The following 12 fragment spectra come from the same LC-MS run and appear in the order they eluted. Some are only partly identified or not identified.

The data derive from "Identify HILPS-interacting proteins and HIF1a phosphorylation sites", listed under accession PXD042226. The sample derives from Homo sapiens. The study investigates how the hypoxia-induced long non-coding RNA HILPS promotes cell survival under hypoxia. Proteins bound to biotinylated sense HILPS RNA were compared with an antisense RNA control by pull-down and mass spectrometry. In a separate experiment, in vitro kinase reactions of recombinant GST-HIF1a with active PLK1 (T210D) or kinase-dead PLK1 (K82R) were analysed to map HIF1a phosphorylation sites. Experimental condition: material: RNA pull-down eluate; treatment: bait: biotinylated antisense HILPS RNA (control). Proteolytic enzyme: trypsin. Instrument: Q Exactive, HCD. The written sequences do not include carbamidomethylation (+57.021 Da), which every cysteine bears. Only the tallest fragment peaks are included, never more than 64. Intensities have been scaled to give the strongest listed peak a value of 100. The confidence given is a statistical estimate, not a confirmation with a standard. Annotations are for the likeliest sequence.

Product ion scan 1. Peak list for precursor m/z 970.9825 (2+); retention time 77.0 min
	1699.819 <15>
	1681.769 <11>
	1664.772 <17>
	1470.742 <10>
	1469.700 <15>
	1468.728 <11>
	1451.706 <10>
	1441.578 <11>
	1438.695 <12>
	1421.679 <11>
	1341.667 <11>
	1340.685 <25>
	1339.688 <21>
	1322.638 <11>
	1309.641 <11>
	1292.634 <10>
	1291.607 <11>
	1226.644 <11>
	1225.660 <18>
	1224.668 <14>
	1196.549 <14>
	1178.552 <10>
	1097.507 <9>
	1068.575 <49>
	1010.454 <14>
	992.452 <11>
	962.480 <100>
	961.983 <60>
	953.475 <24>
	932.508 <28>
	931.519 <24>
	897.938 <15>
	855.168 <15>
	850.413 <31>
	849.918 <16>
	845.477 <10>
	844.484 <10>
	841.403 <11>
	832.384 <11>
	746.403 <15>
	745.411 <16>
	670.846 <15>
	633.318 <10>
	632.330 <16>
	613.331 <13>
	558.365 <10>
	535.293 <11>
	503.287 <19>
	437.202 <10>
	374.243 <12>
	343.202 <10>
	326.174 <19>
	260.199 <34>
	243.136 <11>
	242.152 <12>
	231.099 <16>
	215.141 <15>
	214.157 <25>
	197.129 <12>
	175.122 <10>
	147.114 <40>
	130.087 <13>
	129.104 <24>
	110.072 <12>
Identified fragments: immonium H at 110.072 | y1-H2O at 129.104 | y1-NH3 at 130.087 | y1 at 147.114 | a2 at 215.141 | internal TE at 231.099 | b2 at 243.136 | y2 at 260.199 | b3-H2O at 326.174 | y3 at 374.243 | y4 at 503.287 | y5 at 632.330 | y6 at 745.411 | b15-H2O²⁺ at 832.384 | y15-NH3²⁺ at 841.403 | y7 at 844.484 | y15²⁺ at 849.918 | y15²⁺ 13C at 850.413 | b16²⁺ at 897.938 | y8 at 931.519 | parent-H2O²⁺ at 961.983 | parent-NH3²⁺ at 962.480 | b9 at 1010.454 | y9 at 1068.575 | b11-H2O at 1178.552 | b11 at 1196.549 | y11 at 1224.668 | b12 at 1309.641 | y12 at 1339.688 | y12 13C at 1340.685 | b13 at 1438.695 | y13-NH3 at 1451.706 | y13 at 1468.728 | b15 at 1681.769
Candidate peptides:
  Q[+0.9840]LTEEDGVHSVIEENIK: 0.25

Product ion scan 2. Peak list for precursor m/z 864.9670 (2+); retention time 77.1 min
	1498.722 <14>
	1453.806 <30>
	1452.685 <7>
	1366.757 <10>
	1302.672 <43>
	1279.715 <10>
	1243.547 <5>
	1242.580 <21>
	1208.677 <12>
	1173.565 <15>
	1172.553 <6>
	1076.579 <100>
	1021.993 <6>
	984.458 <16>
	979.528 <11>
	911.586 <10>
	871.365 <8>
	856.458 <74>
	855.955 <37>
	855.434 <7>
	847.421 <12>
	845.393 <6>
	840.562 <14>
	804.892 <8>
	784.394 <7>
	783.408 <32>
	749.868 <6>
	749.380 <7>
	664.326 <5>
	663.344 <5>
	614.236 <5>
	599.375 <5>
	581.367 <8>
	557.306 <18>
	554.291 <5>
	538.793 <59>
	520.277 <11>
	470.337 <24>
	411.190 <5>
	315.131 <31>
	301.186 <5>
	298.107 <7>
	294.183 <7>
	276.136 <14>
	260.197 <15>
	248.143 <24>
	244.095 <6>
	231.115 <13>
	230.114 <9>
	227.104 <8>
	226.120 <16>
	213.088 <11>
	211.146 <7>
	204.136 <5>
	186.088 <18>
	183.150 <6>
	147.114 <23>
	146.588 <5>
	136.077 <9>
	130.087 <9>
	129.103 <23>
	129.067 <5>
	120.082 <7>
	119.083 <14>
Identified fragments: immonium F at 120.082 | y1-H2O at 129.103 | y1-NH3 at 130.087 | y1 at 147.114 | internal PI-CO at 183.150 | internal PI at 211.146 | internal EP at 227.104 | a2 at 248.143 | y2 at 260.197 | b2 at 276.136 | y4 at 470.337 | y5-H2O at 581.367 | y5 at 599.375 | b15-NH3²⁺ at 783.408 | y7 at 840.562 | parent-H2O²⁺ at 855.955 | parent-NH3²⁺ at 856.458 | b9-H2O at 871.365 | y8 at 911.586 | b10-H2O at 984.458 | y11 at 1208.677 | b12-NH3 at 1242.580 | y12 at 1279.715 | y13 at 1366.757 | b14-NH3 at 1452.685 | y14 at 1453.806
Candidate peptides:
  QFSSAD[-18.0106]EAALKEPIIK: 0.70
  QFSSADE[-18.0106]AALKEPIIK: 0.15

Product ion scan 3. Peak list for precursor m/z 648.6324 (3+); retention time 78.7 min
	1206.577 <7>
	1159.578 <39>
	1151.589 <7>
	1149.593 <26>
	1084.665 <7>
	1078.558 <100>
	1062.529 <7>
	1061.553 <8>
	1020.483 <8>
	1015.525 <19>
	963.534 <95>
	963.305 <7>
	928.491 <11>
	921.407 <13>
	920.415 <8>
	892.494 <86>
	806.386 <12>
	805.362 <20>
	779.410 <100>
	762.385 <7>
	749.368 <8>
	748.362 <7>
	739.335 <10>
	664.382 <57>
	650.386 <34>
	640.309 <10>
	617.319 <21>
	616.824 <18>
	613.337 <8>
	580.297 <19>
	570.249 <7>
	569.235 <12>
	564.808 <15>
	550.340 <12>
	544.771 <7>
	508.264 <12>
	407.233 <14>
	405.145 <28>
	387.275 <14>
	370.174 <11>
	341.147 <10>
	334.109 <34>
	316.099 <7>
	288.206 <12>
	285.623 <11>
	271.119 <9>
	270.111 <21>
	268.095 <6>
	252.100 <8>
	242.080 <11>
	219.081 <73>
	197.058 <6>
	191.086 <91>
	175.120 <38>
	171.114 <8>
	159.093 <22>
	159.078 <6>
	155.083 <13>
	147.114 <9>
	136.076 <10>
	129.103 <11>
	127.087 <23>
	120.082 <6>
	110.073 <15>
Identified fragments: nothing assigned
Candidate peptides: none found

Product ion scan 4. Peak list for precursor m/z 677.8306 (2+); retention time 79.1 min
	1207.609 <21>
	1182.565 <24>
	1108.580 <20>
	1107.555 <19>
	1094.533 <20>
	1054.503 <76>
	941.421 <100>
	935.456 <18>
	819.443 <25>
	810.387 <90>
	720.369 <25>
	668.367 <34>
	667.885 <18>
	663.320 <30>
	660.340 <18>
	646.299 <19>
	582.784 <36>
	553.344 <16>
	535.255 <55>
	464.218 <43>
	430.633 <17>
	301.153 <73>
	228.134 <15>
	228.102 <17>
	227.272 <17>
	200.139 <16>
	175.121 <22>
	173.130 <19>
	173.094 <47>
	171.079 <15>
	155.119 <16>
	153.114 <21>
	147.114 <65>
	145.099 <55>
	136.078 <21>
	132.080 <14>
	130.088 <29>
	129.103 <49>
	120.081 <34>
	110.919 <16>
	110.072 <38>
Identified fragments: immonium F at 120.081 | y1-H2O at 129.103 | y1-NH3 at 130.088 | immonium Y at 136.078 | a2 at 145.099 | y1 at 147.114 | b2 at 173.094 | b3 at 301.153 | y4 at 464.218 | y5 at 535.255 | y10-H2O²⁺ at 582.784 | y6-NH3 at 646.299 | y6 at 663.320 | y7 at 810.387 | y8 at 941.421 | b9 at 1054.503 | y10 at 1182.565
Candidate peptides:
  TAQIMFQAYGD[-18.0106]K: 0.85
Explained intensity: 64%
Stretches of unproven order: T1-A2, G10-D11

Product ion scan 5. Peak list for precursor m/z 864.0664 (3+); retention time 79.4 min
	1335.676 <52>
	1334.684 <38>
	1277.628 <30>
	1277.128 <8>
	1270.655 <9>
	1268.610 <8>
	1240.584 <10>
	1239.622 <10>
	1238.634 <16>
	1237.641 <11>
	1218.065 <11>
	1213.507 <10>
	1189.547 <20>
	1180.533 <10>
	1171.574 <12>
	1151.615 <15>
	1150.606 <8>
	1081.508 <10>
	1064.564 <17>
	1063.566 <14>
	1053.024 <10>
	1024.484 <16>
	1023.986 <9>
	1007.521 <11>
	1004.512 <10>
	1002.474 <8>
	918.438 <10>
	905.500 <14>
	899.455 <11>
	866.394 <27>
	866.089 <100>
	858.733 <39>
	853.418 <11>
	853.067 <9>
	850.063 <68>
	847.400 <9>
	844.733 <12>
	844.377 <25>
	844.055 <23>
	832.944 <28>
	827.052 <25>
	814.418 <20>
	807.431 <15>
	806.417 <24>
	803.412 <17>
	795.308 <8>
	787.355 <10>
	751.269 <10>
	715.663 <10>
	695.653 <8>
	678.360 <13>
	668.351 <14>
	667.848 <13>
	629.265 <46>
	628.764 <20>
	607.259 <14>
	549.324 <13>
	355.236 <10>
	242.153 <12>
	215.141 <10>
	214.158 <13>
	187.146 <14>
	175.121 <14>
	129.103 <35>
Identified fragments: y1 at 175.121 | a2 at 187.146 | b2 at 215.141 | y4 at 549.324 | b11²⁺ at 628.764 | y12²⁺ at 667.848 | y12²⁺ 13C at 668.351 | y5 at 678.360 | b7 at 795.308 | y6 at 806.417 | y7 at 905.500 | y9 at 1063.566 | y9 13C at 1064.564 | y10 at 1150.606 | y11 at 1237.641 | y12 at 1334.684 | y12 13C at 1335.676
Candidate peptides:
  ITSENPDEGFKPSSGTVQELNFR with a potassium ion in place of a proton (+37.956 Da) (unlocalised): 0.90

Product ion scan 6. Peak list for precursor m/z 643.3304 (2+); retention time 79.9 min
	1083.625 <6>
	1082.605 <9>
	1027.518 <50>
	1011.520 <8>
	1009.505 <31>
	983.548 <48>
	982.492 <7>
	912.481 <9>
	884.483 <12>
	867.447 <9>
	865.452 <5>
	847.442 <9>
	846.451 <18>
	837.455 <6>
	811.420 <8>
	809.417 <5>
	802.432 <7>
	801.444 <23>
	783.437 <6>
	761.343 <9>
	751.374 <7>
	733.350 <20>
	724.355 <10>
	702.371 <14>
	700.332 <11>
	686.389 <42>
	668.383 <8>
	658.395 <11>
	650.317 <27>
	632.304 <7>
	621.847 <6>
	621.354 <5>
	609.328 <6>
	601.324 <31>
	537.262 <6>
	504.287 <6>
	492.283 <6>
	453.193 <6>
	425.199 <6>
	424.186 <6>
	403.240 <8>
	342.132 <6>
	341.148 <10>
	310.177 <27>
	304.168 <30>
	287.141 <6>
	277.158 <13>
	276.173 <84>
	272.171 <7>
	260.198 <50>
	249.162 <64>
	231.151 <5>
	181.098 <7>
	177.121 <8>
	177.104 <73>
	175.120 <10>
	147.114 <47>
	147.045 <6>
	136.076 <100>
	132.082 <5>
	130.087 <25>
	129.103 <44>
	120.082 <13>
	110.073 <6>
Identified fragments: y1-H2O at 129.103 | y1-NH3 at 130.087 | immonium Y at 136.076 | y1 at 147.114 | a2 at 249.162 | b2 at 277.158 | y2 at 310.177 | internal PQD at 341.148 | internal T[-18.0106]PQD at 424.186 | y3 at 425.199 | y5-H2O at 632.304 | y5 at 650.317 | y6 at 733.350 | y7 at 846.451 | y8 at 1009.505
Candidate peptides:
  YLYLT[-18.0106]PQDYK: 0.85
Explained intensity: 38%
Stretches of unproven order: Y1-L2, P6-Q7

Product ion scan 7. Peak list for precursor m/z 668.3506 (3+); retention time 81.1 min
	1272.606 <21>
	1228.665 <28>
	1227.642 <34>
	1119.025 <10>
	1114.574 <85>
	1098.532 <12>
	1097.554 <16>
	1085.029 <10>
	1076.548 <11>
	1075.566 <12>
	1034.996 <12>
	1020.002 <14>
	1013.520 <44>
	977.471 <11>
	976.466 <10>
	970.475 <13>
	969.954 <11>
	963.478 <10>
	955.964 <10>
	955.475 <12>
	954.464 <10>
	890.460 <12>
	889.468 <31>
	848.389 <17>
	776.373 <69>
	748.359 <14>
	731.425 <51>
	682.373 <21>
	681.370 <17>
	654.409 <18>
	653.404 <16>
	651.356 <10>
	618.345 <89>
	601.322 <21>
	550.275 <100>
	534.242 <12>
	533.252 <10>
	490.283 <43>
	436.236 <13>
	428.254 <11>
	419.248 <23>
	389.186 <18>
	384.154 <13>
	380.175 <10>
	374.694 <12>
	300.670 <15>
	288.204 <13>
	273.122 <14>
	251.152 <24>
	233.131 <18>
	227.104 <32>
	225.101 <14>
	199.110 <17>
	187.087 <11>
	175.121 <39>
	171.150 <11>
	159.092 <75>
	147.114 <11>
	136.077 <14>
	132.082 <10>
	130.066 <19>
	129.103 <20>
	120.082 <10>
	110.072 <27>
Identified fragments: immonium H at 110.072 | y1 at 175.121 | internal PE-CO at 199.110 | internal PE at 227.104 | b2 at 251.152 | y2 at 288.204 | b7-NH3²⁺ at 380.175 | internal TD[-18.0106]GQ at 384.154 | y3 at 419.248 | b4 at 436.236 | y4 at 490.283 | b5-NH3 at 533.252 | b5 at 550.275 | y5-NH3 at 601.322 | y5 at 618.345 | y6 at 731.425 | b14-H2O²⁺ at 748.359 | b7 at 776.373 | b8 at 889.468 | y9 at 1013.520 | y10-NH3 at 1097.554 | y10 at 1114.574 | y11 at 1227.642 | b12 at 1272.606
Candidate peptides:
  IHNANPELTD[-18.0106]GQIQAMLR: 0.85
Explained intensity: 58%
Stretches of unproven order: I1-H2, N3-A4, P6-E7, D10-Q12

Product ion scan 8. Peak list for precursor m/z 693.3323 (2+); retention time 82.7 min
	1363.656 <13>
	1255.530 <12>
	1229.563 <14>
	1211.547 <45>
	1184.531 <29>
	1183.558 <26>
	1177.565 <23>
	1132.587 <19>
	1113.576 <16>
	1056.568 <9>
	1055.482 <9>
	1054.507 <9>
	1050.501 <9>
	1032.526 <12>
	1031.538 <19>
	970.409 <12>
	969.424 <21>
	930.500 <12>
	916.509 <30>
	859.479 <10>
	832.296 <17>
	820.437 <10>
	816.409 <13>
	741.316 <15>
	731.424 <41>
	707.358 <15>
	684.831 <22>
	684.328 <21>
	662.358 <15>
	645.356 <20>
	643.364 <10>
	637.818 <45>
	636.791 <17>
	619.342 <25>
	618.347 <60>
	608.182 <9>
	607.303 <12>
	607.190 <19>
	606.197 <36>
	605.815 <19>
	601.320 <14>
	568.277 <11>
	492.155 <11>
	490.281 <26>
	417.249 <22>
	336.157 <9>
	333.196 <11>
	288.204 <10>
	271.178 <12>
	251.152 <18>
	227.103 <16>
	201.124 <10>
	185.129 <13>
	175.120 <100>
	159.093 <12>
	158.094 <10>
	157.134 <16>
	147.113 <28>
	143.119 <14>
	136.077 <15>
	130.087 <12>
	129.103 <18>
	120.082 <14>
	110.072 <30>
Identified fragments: immonium F at 120.082 | a2 at 157.134 | y1-NH3 at 158.094 | y1 at 175.120 | b2 at 185.129 | b3 at 336.157 | y3 at 417.249 | y10²⁺ at 636.791 | y5 at 645.356 | parent-H2O²⁺ at 684.328 | parent-NH3²⁺ at 684.831 | b6 at 741.316 | b8 at 969.424 | y8-H2O at 1032.526 | y8 at 1050.501 | a10 at 1183.558 | y9-NH3 at 1184.531 | b10 at 1211.547 | y10-NH3 at 1255.530
Candidate peptides:
  IAEEFEVELER + a sodium ion in place of a proton (+21.982 Da) (site open): 0.90

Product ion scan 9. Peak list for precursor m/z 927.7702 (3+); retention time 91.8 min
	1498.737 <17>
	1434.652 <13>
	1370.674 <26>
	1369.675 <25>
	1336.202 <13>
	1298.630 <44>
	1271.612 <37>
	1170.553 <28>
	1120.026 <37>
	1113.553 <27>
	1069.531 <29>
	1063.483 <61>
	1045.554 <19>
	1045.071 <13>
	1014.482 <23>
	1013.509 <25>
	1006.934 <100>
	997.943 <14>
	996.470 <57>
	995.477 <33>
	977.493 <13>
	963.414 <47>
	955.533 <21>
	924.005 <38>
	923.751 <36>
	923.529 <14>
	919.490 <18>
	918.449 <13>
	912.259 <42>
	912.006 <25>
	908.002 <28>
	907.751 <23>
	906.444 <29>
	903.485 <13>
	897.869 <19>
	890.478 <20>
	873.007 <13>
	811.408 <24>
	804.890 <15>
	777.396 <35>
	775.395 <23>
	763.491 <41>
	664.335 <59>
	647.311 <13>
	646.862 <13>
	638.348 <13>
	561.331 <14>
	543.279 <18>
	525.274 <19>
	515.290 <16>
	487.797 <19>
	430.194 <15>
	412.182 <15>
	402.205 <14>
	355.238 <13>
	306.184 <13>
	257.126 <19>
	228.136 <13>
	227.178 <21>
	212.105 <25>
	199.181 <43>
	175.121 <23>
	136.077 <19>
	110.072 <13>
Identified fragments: immonium Y at 136.077 | y1 at 175.121 | internal GGL at 228.136 | b5-H2O at 412.182 | b5 at 430.194 | b6-H2O at 525.274 | b6 at 543.279 | b7-H2O at 638.348 | y5 at 647.311 | y6 at 775.395 | y7 at 906.444 | y16²⁺ at 963.414 | y17-H2O²⁺ at 997.943 | y17²⁺ at 1006.934 | y18²⁺ at 1063.483 | y19²⁺ at 1120.026 | y9 at 1170.553 | y10 at 1271.612 | y11 at 1434.652
Candidate peptides:
  LSDGGLLLSYD[-18.0106]GSSYTTYMKEEVDR: 0.55
  LSDGGLLLSYDGS[-18.0106]SYTTYMKEEVDR: 0.15
  LSDGGLLLSYDGSS[-18.0106]YTTYMKEEVDR: 0.15

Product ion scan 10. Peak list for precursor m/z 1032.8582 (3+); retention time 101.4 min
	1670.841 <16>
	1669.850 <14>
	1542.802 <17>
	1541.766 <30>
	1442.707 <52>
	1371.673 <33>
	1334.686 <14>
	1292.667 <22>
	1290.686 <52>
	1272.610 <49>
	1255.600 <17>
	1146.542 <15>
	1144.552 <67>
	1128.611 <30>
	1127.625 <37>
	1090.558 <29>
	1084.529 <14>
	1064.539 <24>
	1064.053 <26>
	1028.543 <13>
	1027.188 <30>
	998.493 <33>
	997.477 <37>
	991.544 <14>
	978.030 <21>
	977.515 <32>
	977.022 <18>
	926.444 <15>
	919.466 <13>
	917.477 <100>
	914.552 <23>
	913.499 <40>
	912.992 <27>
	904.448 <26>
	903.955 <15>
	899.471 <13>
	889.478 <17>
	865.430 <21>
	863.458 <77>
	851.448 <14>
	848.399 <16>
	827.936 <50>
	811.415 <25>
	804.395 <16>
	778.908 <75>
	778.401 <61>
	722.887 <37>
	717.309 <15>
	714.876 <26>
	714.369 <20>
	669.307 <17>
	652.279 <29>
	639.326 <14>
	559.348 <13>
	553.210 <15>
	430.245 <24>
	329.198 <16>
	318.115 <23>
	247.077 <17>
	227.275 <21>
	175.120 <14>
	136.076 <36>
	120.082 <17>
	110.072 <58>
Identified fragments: immonium H at 110.072 | immonium F at 120.082 | immonium Y at 136.076 | y1 at 175.120 | y3 at 329.198 | y4 at 430.245 | internal PIYHQ at 639.326 | b11²⁺ at 714.369 | b11²⁺ 13C at 714.876 | b12²⁺ at 778.401 | b12²⁺ 13C at 778.908 | b6 at 804.395 | y7 at 811.415 | b13²⁺ at 827.936 | b14²⁺ at 863.458 | a7 at 889.478 | b7-H2O at 899.471 | y16²⁺ at 903.955 | b15²⁺ at 912.992 | b15²⁺ 13C at 913.499 | b7 at 917.477 | y8 at 926.444 | b16²⁺ at 977.022 | b16²⁺ 13C at 977.515 | y9 at 997.477 | parent-NH3³⁺ at 1027.188 | y19²⁺ at 1090.558 | b9 at 1127.625 | y10 at 1144.552 | y11-NH3 at 1255.600 | y11 at 1272.610 | b10 at 1290.686 | y12 at 1371.673 | y13 at 1442.707 | y14 at 1541.766 | y15 at 1669.850 | y15 13C at 1670.841
Candidate peptides:
  EREEFLIPIYHQVAVQFADLH[+15.9949]DTPGR: 0.70

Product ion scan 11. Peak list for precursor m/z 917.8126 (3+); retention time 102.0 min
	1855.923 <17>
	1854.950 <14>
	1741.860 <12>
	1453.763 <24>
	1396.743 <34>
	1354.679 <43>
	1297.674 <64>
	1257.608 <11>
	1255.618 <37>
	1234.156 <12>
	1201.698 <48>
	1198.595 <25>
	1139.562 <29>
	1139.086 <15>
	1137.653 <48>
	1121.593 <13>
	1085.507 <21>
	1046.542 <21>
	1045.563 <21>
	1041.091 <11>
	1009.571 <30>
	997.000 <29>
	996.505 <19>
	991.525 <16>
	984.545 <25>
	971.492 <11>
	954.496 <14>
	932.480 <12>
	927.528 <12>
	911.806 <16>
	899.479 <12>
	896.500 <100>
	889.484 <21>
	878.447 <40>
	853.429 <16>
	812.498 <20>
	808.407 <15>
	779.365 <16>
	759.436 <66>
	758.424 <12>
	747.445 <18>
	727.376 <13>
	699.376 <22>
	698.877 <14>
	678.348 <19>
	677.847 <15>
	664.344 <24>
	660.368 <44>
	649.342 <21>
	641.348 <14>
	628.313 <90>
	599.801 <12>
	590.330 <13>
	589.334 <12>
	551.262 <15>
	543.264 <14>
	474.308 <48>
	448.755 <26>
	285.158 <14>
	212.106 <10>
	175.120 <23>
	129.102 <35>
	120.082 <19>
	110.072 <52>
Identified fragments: immonium H at 110.072 | y1 at 175.120 | y8²⁺ at 448.755 | y4 at 474.308 | y5 at 589.334 | y12²⁺ at 649.342 | y6 at 660.368 | b12²⁺ at 678.348 | y13²⁺ at 698.877 | y13²⁺ 13C at 699.376 | y7 at 759.436 | y8 at 896.500 | parent-H2O³⁺ at 911.806 | b18²⁺ at 997.000 | y9 at 1009.571 | b19²⁺ at 1046.542 | y11 at 1137.653 | b21²⁺ at 1139.562 | y12 at 1297.674 | y13 at 1396.743 | b17 at 1855.923
Candidate peptides:
  [+42.0106]-VQAERPDTM[+15.9949]LGVVCGALHVADVSLR: 0.35

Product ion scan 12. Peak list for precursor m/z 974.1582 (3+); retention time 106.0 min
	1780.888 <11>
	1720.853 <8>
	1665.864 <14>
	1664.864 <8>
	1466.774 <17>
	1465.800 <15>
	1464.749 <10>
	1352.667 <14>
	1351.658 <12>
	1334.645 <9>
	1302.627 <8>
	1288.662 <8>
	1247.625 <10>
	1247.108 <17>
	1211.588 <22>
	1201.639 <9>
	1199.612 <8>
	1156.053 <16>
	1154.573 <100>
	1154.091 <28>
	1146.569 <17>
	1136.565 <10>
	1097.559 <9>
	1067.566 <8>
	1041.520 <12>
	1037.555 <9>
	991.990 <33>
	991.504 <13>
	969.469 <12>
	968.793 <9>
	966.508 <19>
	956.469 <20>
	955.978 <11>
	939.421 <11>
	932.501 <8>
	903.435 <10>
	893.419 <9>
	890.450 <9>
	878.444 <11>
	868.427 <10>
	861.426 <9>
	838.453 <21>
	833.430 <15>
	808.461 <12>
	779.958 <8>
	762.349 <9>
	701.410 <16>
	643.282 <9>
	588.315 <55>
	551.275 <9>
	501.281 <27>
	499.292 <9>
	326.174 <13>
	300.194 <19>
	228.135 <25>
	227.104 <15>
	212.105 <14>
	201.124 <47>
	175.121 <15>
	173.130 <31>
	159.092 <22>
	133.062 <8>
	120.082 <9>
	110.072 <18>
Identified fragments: nothing assigned
Candidate peptides: no confident match